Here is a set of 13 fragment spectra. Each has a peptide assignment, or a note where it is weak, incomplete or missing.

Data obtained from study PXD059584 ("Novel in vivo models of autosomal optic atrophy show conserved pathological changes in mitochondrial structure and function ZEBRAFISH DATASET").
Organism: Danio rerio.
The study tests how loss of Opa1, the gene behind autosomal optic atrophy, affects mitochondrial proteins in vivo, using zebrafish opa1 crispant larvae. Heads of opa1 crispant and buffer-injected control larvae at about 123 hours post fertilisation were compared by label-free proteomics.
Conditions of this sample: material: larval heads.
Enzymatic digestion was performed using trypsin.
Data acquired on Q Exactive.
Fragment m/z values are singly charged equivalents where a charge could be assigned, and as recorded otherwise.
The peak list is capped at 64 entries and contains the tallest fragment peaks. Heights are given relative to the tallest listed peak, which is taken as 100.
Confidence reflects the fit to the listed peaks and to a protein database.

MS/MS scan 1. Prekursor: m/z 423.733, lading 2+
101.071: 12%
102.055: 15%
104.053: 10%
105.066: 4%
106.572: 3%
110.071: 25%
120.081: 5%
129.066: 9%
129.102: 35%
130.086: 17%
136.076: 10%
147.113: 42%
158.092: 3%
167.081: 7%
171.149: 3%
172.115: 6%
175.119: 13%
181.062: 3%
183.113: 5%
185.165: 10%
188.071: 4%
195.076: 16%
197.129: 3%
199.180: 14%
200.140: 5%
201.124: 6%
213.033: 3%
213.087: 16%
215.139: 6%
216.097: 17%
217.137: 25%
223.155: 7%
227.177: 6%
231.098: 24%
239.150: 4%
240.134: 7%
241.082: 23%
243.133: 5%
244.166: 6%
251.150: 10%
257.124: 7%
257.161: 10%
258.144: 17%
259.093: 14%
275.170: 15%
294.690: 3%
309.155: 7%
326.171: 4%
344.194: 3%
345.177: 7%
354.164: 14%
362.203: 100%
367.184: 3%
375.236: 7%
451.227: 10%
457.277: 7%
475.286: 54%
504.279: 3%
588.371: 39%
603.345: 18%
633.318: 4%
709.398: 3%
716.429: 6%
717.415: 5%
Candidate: EELLSQK
Reliability: 0.98
Other candidates: -
Intensity explained: 64%
Neutral mass: 845.451 Da
Explained peaks: 362.20 = y(3) | 475.29 = y(4) | 147.11 = y(1) | 588.37 = y(5) | 129.10 = y(1)-H2O | 231.10 = a(2) | 241.08 = b(2)-H2O | 216.10 = SQ internal | 258.14 = y(2)-NH3 | 130.09 = y(1)-NH3 | 102.06 = a(1) | 275.17 = y(2) | 354.16 = b(3)-H2O | 259.09 = b(2) | 199.18 = LL-CO internal | 101.07 = Imm-Q | 257.16 = y(2)-H2O | 457.28 = y(4)-H2O | 345.18 = y(3)-NH3 | 227.18 = LL internal | 215.14 = EL-CO internal | 201.12 = LS internal | 243.13 = EL internal | 717.42 = y(6) | 183.11 = LS-H2O internal | 344.19 = y(3)-H2O | 294.69 = y(5) 2+

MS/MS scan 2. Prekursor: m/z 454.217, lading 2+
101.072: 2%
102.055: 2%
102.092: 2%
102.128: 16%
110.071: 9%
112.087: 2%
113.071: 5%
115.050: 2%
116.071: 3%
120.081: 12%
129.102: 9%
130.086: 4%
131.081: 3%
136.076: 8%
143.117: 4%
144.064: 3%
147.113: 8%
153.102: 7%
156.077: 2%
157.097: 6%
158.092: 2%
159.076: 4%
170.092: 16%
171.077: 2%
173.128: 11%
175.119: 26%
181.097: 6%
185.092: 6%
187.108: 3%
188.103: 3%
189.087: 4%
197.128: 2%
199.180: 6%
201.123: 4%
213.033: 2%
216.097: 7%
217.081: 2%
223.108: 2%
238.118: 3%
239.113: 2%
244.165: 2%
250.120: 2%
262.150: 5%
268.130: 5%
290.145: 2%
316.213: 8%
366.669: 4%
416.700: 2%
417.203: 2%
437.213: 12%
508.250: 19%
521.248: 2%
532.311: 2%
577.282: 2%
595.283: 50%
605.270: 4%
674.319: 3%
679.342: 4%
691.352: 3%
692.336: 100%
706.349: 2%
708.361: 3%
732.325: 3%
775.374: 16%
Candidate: GGTPSAFDR
Reliability: 0.98
Other candidates: -
Intensity explained: 58%
Neutral mass: 906.419 Da
Explained peaks: 692.34 = y(6) | 595.28 = y(5) | 175.12 = y(1) | 508.25 = y(4) | 775.37 = y(7)-H2O | 120.08 = Imm-F | 437.21 = y(3) | 216.10 = b(3) | 185.09 = PS internal | 157.10 = PS-CO internal | 159.08 = GT internal | 674.32 = y(6)-H2O | 188.10 = a(3) | 131.08 = GT-CO internal | 115.05 = b(2) | 416.70 = y(8)-H2O 2+ | 290.15 = y(2) | 112.09 = Imm-R-NH3 | 158.09 = y(1)-NH3

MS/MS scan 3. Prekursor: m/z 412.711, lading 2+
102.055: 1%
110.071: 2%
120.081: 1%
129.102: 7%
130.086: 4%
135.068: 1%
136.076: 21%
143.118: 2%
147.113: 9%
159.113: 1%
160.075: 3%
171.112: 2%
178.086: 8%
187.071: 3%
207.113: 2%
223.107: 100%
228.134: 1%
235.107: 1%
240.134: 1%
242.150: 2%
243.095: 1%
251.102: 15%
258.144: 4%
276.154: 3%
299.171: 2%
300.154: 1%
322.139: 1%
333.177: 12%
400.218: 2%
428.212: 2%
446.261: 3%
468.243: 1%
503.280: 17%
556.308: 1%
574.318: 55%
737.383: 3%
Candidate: SYAGLGEK
Reliability: 0.99
Other candidates: -
Intensity explained: 92%
Neutral mass: 823.407 Da
Explained peaks: 223.11 = a(2) | 574.32 = y(6) | 136.08 = Imm-Y | 503.28 = y(5) | 251.10 = b(2) | 333.18 = y(3) | 147.11 = y(1) | 129.10 = y(1)-H2O | 130.09 = y(1)-NH3 | 258.14 = y(2)-H2O | 446.26 = y(4) | 276.15 = y(2) | 187.07 = GE internal | 737.38 = y(7) | 143.12 = GL-CO internal | 171.11 = GL internal | 207.11 = YA-CO internal | 299.17 = AGLG internal | 242.15 = AGL internal | 556.31 = y(6)-H2O | 235.11 = YA internal | 228.13 = GLG internal | 102.06 = Imm-E | 300.15 = LGE internal | 322.14 = b(3)

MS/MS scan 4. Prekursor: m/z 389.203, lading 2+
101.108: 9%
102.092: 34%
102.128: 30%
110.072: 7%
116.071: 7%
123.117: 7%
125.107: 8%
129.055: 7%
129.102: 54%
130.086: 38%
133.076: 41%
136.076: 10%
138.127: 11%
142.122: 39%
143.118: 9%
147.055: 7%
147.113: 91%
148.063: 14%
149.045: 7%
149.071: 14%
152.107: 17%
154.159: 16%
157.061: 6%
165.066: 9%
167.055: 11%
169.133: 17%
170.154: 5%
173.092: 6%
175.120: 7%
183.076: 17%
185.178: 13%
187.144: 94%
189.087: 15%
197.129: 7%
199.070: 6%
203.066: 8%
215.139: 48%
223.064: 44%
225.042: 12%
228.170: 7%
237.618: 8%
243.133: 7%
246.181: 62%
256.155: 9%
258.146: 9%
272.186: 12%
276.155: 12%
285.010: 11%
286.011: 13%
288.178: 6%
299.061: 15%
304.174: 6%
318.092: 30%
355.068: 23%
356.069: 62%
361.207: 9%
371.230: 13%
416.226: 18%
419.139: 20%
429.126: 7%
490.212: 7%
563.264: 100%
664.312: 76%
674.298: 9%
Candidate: LTSDDVK
Reliability: 0.80
Other candidates: -
Neutral mass: 776.391 Da
Explained peaks: 563.26 = y(5) | 187.14 = a(2) | 147.11 = y(1) | 664.31 = y(6) | 246.18 = y(2) | 129.10 = y(1)-H2O | 215.14 = b(2) | 130.09 = y(1)-NH3 | 318.09 = SDD internal | 419.14 = TSDD internal | 361.21 = y(3) | 101.11 = Imm-K | 228.17 = y(2)-H2O | 197.13 = b(2)-H2O

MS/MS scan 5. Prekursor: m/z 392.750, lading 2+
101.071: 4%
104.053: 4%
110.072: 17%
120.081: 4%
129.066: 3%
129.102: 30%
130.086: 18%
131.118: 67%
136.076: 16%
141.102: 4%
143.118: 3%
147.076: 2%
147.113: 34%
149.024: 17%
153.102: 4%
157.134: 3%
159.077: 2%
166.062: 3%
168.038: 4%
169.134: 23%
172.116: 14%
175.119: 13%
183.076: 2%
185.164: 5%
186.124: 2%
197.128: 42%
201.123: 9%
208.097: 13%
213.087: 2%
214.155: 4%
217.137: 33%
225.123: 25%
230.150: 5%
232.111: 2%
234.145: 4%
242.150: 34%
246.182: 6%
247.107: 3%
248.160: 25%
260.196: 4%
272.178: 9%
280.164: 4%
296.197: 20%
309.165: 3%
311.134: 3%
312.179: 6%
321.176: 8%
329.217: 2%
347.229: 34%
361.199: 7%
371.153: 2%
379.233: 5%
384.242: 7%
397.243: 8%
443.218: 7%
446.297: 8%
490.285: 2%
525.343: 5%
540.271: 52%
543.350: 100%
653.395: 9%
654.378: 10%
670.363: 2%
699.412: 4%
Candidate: LQPVVTK
Reliability: 0.85
Other candidates: -
Intensity explained: 46%
Neutral mass: 783.485 Da
Explained peaks: 543.35 = y(5) | 147.11 = y(1) | 242.15 = b(2) | 347.23 = y(3) | 129.10 = y(1)-H2O | 248.16 = y(2) | 225.12 = b(2)-NH3 | 296.20 = PVV internal | 130.09 = y(1)-NH3 | 654.38 = y(6)-NH3 | 653.40 = y(6)-H2O | 272.18 = y(5) 2+ | 397.24 = PVVT internal | 446.30 = y(4) | 525.34 = y(5)-H2O | 230.15 = y(2)-H2O | 214.16 = a(2) | 101.07 = Imm-Q | 329.22 = y(3)-H2O

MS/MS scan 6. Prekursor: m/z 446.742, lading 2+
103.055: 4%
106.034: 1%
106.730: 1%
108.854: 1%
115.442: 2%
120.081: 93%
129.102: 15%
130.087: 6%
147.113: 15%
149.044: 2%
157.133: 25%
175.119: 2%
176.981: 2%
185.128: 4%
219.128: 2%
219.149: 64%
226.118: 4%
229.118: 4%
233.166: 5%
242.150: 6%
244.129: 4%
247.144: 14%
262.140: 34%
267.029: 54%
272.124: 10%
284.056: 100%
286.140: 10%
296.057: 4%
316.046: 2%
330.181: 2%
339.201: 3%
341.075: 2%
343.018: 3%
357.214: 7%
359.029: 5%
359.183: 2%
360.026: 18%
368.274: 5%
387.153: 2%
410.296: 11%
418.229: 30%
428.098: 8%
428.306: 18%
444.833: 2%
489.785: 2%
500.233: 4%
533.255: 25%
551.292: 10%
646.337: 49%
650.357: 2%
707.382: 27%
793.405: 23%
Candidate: VFLDGVDK
Reliability: 0.95
Other candidates: -
Intensity explained: 53%
Neutral mass: 891.469 Da
Explained peaks: 120.08 = Imm-F | 219.15 = a(2) | 646.34 = y(6) | 262.14 = y(2) | 418.23 = y(4) | 533.26 = y(5) | 793.41 = y(7) | 129.10 = y(1)-H2O | 147.11 = y(1) | 247.14 = b(2) | 286.14 = LDG internal | 272.12 = DGV internal | 130.09 = y(1)-NH3 | 244.13 = y(2)-H2O | 229.12 = LD internal | 387.15 = DGVD internal

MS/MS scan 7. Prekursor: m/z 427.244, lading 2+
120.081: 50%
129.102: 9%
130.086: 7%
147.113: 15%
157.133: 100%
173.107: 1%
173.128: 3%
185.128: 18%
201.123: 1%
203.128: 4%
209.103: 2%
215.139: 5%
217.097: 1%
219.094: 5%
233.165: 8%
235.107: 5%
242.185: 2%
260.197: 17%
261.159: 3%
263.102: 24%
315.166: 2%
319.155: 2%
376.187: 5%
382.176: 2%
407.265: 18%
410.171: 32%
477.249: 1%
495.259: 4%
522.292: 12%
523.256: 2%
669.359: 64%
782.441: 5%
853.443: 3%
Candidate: ALFDFLK
Reliability: 0.98
Other candidates: -
Intensity explained: 91%
Neutral mass: 852.473 Da
Explained peaks: 157.13 = a(2) | 669.36 = y(5) | 120.08 = Imm-F | 410.17 = FDF internal | 263.10 = FD internal | 185.13 = b(2) | 407.27 = y(3) | 260.20 = y(2) | 147.11 = y(1) | 522.29 = y(4) | 129.10 = y(1)-H2O | 233.17 = LF-CO internal | 130.09 = y(1)-NH3 | 235.11 = FD-CO internal | 376.19 = LFD internal | 782.44 = y(6) | 261.16 = LF internal | 523.26 = LFDF internal | 242.19 = y(2)-H2O

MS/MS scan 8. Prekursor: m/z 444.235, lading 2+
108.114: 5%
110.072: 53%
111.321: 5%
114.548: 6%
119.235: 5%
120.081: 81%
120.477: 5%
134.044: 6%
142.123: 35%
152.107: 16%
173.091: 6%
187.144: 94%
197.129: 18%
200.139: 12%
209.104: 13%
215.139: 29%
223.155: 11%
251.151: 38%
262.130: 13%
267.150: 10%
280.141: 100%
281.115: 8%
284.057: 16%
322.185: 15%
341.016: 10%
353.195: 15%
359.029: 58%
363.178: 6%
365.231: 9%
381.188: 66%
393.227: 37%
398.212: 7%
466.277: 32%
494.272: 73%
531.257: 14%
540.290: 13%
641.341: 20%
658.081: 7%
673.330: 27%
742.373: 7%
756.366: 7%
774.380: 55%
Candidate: ITAAHLFD
Reliability: 0.90
Other candidates: -
Intensity explained: 72%
Neutral mass: 886.455 Da
Explained peaks: 280.14 = AAH internal | 187.14 = a(2) | 120.08 = Imm-F | 494.27 = b(5) | 381.19 = TAAH internal | 774.38 = y(7) | 110.07 = Imm-H | 251.15 = HL internal | 393.23 = AAHL internal | 466.28 = a(5) | 215.14 = b(2) | 673.33 = y(6) | 197.13 = b(2)-H2O | 531.26 = y(4) | 209.10 = AH internal | 223.16 = HL-CO internal | 281.12 = y(2) | 756.37 = y(7)-H2O | 134.04 = y(1) | 173.09 = TA internal

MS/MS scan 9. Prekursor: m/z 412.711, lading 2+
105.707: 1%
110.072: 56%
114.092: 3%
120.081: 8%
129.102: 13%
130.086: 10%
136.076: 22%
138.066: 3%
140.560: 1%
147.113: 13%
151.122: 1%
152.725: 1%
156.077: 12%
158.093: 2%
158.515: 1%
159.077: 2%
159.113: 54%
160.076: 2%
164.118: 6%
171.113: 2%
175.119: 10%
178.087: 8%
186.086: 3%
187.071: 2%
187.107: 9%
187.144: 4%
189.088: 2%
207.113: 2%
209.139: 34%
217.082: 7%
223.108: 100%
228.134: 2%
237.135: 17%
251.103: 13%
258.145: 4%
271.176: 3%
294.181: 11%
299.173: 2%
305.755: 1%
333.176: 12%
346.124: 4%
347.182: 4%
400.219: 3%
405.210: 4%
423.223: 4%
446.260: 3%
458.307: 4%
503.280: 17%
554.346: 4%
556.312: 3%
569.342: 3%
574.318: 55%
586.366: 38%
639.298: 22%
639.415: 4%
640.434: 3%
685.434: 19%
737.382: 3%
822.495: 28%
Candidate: SYAGLGEK
Reliability: 0.95
Other candidates: -
Intensity explained: 40%
Neutral mass: 823.407 Da
Explained peaks: 223.11 = a(2) | 574.32 = y(6) | 136.08 = Imm-Y | 503.28 = y(5) | 129.10 = y(1)-H2O | 251.10 = b(2) | 147.11 = y(1) | 333.18 = y(3) | 130.09 = y(1)-NH3 | 405.21 = YAGL internal | 258.15 = y(2)-H2O | 446.26 = y(4) | 556.31 = y(6)-H2O | 737.38 = y(7) | 299.17 = AGLG internal | 228.13 = GLG internal

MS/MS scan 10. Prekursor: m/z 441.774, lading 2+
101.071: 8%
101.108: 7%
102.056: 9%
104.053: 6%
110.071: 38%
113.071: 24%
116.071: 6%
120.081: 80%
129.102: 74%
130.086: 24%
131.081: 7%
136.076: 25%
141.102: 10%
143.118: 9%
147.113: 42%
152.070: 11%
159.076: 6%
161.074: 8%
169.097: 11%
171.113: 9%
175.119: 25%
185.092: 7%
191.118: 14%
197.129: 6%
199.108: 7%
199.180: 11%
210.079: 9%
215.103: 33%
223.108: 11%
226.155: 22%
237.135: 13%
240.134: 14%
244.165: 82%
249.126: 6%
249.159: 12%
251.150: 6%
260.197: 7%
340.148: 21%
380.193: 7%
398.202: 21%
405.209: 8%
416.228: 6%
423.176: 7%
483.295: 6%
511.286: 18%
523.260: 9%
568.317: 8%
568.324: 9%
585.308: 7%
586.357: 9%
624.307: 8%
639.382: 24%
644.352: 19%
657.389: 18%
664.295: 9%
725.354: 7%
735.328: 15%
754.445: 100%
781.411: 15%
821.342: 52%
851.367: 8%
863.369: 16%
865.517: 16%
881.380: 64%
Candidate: KPAASALPK
Reliability: 0.80
Other candidates: -
Neutral mass: 881.533 Da
Explained peaks: 754.45 = y(8) | 244.17 = y(2) | 129.10 = y(1)-H2O | 147.11 = y(1) | 639.38 = b(7) | 130.09 = y(1)-NH3 | 226.16 = b(2) | 398.20 = PAASA internal | 511.29 = PAASAL internal | 657.39 = y(7) | 240.13 = PAA internal | 249.16 = y(5)-H2O 2+ | 586.36 = y(6) | 101.11 = a(1)

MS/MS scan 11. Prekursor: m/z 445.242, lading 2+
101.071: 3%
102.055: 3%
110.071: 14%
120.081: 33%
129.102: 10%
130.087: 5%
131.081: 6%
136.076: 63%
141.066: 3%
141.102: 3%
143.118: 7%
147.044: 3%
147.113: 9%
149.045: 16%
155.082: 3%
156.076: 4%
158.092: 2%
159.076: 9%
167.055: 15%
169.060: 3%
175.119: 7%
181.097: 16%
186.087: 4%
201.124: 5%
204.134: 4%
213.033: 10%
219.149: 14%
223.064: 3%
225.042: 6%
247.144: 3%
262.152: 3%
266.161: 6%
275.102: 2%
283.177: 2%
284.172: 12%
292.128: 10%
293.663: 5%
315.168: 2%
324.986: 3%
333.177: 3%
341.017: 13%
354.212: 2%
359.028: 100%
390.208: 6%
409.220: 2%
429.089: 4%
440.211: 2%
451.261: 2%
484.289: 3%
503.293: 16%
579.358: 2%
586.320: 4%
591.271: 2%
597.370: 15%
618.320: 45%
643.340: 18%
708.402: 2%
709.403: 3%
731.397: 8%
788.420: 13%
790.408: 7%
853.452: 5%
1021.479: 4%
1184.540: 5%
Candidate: TGIDLQSR
Reliability: 0.99
Other candidates: -
Intensity explained: 20%
Neutral mass: 888.469 Da
Explained peaks: 618.32 = y(5) | 503.29 = y(4) | 788.42 = y(7) | 159.08 = b(2) | 731.40 = y(6) | 175.12 = y(1) | 131.08 = a(2) | 390.21 = y(3) | 101.07 = Imm-Q | 141.07 = b(2)-H2O | 262.15 = y(2) | 158.09 = y(1)-NH3

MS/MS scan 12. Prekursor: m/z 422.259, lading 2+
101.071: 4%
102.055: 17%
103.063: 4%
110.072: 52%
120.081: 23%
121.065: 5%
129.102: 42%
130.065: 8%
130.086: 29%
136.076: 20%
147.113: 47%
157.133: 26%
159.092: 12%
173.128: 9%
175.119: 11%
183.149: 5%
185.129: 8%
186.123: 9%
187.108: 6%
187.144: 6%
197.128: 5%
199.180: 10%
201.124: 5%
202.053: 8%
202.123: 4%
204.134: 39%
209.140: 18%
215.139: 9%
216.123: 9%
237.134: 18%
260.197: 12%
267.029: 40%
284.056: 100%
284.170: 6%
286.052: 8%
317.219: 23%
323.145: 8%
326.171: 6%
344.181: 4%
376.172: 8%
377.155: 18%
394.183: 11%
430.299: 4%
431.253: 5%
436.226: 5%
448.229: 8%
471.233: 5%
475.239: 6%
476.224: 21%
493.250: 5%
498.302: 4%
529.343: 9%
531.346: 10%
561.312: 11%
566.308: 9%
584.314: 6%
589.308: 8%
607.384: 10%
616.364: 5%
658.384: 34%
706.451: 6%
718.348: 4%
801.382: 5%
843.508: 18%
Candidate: HVFSLLK
Reliability: 0.80
Other candidates: -
Neutral mass: 842.503 Da
Explained peaks: 110.07 = Imm-H | 147.11 = y(1) | 129.10 = y(1)-H2O | 130.09 = y(1)-NH3 | 120.08 = Imm-F | 209.14 = a(2) | 237.13 = b(2) | 843.51 = prec | 260.20 = y(2) | 607.38 = y(5) | 566.31 = b(5)-H2O | 584.31 = b(5) | 706.45 = y(6) | 471.23 = b(4)

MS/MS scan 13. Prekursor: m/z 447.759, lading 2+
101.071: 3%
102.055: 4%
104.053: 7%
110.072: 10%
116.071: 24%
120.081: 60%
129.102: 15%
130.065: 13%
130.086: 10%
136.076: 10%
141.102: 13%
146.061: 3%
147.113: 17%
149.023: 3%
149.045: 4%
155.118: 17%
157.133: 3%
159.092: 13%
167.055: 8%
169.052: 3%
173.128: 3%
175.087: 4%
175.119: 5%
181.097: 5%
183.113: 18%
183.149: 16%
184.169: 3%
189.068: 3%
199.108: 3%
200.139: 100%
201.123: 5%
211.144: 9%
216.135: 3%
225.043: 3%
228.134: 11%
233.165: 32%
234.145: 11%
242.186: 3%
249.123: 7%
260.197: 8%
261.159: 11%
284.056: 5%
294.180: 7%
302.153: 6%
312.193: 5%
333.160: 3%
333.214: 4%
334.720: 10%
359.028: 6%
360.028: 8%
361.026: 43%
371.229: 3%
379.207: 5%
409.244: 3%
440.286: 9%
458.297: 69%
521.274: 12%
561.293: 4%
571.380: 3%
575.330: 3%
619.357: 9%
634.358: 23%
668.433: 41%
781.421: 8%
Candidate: LFIGMVSK
Reliability: 0.85
Other candidates: -
Intensity explained: 28%
Neutral mass: 893.503 Da
Explained peaks: 120.08 = Imm-F | 233.17 = a(2) | 634.36 = y(6) | 147.11 = y(1) | 129.10 = y(1)-H2O | 521.27 = y(5) | 234.15 = y(2) | 261.16 = b(2) | 130.09 = y(1)-NH3 | 781.42 = y(7) | 104.05 = Imm-M | 302.15 = IGM internal | 333.21 = y(3) | 216.14 = y(2)-H2O